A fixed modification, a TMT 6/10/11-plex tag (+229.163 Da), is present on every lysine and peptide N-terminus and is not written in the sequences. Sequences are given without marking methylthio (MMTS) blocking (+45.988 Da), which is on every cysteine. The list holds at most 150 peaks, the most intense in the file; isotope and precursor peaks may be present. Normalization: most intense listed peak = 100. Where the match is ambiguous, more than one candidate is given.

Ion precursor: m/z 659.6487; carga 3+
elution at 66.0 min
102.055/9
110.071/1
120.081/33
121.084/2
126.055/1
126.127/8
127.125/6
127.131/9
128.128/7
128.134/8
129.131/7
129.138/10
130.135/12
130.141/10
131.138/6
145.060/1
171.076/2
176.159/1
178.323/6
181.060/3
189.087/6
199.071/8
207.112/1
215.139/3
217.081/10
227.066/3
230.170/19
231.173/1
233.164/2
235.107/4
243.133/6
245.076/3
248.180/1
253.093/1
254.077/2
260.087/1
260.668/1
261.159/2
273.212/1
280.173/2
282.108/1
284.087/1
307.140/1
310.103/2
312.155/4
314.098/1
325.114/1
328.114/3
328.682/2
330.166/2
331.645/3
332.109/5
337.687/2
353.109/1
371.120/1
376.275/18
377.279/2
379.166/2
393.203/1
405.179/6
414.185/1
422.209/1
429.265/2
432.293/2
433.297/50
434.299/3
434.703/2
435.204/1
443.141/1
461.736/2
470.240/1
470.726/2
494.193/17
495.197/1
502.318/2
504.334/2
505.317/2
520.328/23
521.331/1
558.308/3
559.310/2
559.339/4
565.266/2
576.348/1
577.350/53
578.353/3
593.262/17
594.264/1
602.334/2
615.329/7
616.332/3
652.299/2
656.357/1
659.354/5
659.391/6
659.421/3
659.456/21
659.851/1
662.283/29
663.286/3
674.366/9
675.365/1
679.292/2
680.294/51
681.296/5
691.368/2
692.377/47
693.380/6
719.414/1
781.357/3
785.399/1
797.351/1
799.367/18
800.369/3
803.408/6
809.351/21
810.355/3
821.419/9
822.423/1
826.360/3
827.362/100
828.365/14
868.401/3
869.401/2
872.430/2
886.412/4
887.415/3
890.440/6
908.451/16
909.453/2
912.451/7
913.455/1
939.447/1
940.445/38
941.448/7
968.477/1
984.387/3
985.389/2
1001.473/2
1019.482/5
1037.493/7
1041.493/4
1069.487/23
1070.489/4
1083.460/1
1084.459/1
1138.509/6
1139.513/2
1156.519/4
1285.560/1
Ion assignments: y1 376.275; y2 433.297; y3 520.328; y3 2+ 260.668; y4 577.350; y5 692.377; y6 821.419; y7 908.451; y8 1037.493; b1 379.166; b2 494.193; b3 593.262; b4 680.294; b5 827.362; b6 940.445; b7 1069.487; b8 1156.519; b9 1285.560; y3-H2O 502.318; y4-H2O 559.339; y4-H2O 2+ 280.173; y5-H2O 674.366; y5-H2O 2+ 337.687; y6-H2O 803.408; y7-H2O 890.440; y8-H2O 1019.482; b4-H2O 662.283; b5-H2O 809.351; b8-H2O 1138.509; a3 565.266; a4 652.299; a5 799.367; a6 912.451; a7 1041.493; int GS 145.060; int ES-CO 189.087; int ES-H2O 199.071; int SF-CO 207.112; int LE-CO 215.139; int ES 217.081; int ED-H2O 227.066; int FL-CO 233.164; int SF 235.107; int LE 243.133; int ED 245.076; int DGS 260.087; int FL 261.159; int LES-H2O 312.155; int SED-H2O 314.098; int LES 330.166; int SED 332.109; immonium E 102.055; immonium F 120.081; cleaved tag 230.170; tag reporter 126.127; tag reporter 127.125; tag reporter 127.131; tag reporter 128.128; tag reporter 128.134; tag reporter 129.131; tag reporter 129.138; tag reporter 130.135; tag reporter 130.141; tag reporter 131.138; immonium F iso1 121.084; cleaved tag iso1 231.173; y1 iso1 377.279; y2 iso1 434.299; b2 iso1 495.197; y3 iso1 521.331; y4 iso1 578.353; b3 iso1 594.264; b4-H2O iso1 663.286; y5-H2O iso1 675.365; b4 iso1 681.296; y5 iso1 693.380; a5 iso1 800.369; b5-H2O iso1 810.355; y6 iso1 822.423; b5 iso1 828.365; y7 iso1 909.453; a6 iso1 913.455; b6 iso1 941.448; b7 iso1 1070.489; b8-H2O iso1 1139.513
Best hit: CDVSFLESEDGSGK
Probability correct: 0.99
Share of listed intensity explained: 85% | Bond coverage: 13 of 13 | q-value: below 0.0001 | Source protein: Hexokinase-2 (Hk2, O08528) | Precursor neutral mass: 1975.924 Da

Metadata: The sample was obtained from Mus musculus. Recorded for this sample: strain: C57BL/6J; material: quadriceps muscle; extract: TiO2 phosphopeptide enrichment (acetyl-lysine flow-through); sex: female; mixed groups: young, aged, aged + Corylin, pooled reference. Proteins were proteolysed with trypsin. These spectra were measured on Orbitrap Fusion Lumos.